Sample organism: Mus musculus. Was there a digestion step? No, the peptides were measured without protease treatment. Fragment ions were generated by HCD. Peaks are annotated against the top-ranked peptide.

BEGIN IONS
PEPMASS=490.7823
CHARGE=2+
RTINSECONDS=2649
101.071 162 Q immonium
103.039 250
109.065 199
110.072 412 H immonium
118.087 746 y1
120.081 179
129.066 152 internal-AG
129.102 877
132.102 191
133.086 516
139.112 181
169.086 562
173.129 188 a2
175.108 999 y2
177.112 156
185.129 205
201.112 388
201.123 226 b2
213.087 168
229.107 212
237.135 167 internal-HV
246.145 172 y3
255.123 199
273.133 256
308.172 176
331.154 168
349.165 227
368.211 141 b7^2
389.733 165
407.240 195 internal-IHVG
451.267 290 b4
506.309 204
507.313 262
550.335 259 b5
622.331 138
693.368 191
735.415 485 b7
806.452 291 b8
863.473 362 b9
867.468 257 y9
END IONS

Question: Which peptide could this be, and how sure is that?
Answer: ISIHVGQAGV
Estimated confidence: very strong, 99%
Close rivals: none close